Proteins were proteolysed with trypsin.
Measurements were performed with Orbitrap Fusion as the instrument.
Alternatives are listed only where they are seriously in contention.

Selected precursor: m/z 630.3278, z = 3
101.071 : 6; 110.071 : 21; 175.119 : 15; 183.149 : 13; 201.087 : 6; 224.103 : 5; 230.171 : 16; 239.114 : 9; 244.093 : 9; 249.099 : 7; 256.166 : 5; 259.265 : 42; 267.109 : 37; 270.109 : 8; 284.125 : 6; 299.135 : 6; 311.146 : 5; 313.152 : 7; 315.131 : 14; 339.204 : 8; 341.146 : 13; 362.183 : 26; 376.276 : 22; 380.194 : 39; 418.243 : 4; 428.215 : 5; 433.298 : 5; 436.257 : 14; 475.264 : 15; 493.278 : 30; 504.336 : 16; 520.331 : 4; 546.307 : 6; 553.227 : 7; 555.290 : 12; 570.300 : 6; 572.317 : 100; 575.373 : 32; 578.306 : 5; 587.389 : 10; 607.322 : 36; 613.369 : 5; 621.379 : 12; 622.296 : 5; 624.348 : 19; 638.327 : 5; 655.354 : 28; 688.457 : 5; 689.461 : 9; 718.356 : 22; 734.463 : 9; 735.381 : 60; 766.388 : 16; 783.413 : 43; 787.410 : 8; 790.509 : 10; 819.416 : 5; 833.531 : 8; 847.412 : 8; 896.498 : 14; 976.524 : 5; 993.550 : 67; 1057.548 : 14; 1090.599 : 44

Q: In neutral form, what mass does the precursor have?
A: Multiplying (m/z − 1.00728) by 3 gives a neutral mass of 1887.962 Da.

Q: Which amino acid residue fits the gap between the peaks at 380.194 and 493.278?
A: The gap comes to 113.084. The residue that fits is leucine or isoleucine (L/I), residue mass 113.084.

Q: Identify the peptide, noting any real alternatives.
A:
1. HELLNQPPIQM[Oxidation]PGGSVR [99%]

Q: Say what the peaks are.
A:
ion	m/z
y1	175.119
y4	418.243
y5	475.264
y6	572.317
y8	847.412
y10	1057.548
b2	267.109
b3	380.194
b4	493.278
b5	607.322
b6	735.381
y6-NH3	555.290
y7-CH4SO	655.354
y8-CH4SO	783.413
y9-CH4SO	896.498
y10-CH4SO	993.550
y11-CH4SO	1090.599
b2-H2O	249.099
b3-H2O	362.183
b6-NH3	718.356
a2	239.114
int. PGGS	299.135
int. PIQ	339.204
int. QPPI	436.257
Imm-Q	101.071
Imm-H	110.071

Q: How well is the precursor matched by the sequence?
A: Taking 630.3281 as the calculated m/z, the error equals -0.5 ppm.